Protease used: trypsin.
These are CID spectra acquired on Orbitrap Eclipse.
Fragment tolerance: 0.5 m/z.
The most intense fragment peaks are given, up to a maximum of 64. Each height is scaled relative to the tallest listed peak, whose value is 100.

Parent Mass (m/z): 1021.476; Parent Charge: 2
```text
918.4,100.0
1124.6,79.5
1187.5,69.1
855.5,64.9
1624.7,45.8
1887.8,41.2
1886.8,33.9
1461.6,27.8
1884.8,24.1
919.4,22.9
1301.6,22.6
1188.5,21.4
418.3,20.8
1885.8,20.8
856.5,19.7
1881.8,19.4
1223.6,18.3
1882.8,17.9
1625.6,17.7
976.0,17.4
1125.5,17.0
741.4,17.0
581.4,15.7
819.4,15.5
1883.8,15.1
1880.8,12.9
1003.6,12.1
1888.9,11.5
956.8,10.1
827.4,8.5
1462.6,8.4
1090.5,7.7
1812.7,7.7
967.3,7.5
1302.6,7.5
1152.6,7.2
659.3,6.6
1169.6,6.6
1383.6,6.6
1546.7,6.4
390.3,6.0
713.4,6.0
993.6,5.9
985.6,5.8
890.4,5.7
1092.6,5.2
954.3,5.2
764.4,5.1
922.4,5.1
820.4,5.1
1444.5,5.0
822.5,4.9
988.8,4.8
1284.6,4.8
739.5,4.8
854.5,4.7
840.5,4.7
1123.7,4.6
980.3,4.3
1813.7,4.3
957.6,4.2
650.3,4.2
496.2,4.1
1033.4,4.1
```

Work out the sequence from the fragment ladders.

The neutral mass of the precursor (m/z 1021.476, 2+) is 2040.937 Da.

Start at 19.018 (water plus a proton) and follow the y series from the C-terminus:
y(n) 496.2: +477.2 = a stretch of undetermined residues
y(n) 659.3: +163.1 = Y
y(n) 819.4: +160.1 = C(+57.02)
y(n) 918.4: +99.0 = V
y(n) 1033.4: +115.0 = D
y(n) 1090.5: +57.1 = G
y(n) 1187.5: +97.0 = P
y(n) 1301.6: +114.1 = N
y(n) 1461.6: +160.0 = C(+57.02)
y(n) 1624.7: +163.1 = Y
End of the y ladder to MH+: 417.2 = L/I with the terminal +304.21

b ions in order from the N-terminus, measured from a proton (1.007):
b1 418.3: +417.3 = L/I with the terminal +304.21
b2 581.4: +163.1 = Y
b3 741.4: +160.0 = C(+57.02)
b4 855.5: +114.1 = N
b(n) 1124.6: +269.1 = a gap, perhaps L/I + R
b(n) 1223.6: +99.0 = V
b(n) 1383.6: +160.0 = C(+57.02)
b(n) 1546.7: +163.1 = Y
Interval from the last b ion to the full peptide (MH+ less H2O): 477.2 = a stretch of undetermined residues

The steps fix [TMTpro]-LYC[Carbamidomethyl]NPGDVC[Carbamidomethyl]Y<gap 477.2>, where a mass stands for residues that they leave open. Read L as L or I.

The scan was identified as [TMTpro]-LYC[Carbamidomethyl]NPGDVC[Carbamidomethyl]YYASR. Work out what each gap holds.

The gap of 477.2 is YASR, calculated 477.234.
Its calculated mass is 2040.936 Da, and the precursor gives 2040.937.

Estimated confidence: confident, 99%
Ions assigned: y4 at 496.2, y5 +Y at 659.3, y6 +C[Carbamidomethyl] at 819.4, y7 +V at 918.4, y8 +D at 1033.4, y9 +G at 1090.5, y10 +P at 1187.5, y11 +N at 1301.6, y12 +C[Carbamidomethyl] at 1461.6, y13 +Y at 1624.7, b1 +[TMTpro]-L at 418.3, b2 +Y at 581.4, b3 +C[Carbamidomethyl] at 741.4, b4 +N at 855.5, b7 +PGD at 1124.6, b8 +V at 1223.6, b9 +C[Carbamidomethyl] at 1383.6, b10 +Y at 1546.7, y10-H2O at 1169.6, y11-NH3 at 1284.6, y12-NH3 at 1444.5, a1 at 390.3, a3 at 713.4, a4 at 827.4, y6+i at 820.4, b4+i at 856.5, y7+i at 919.4, b7+i at 1125.5, y10+i at 1188.5, y11+i at 1302.6, y12+i at 1462.6, y13+i at 1625.6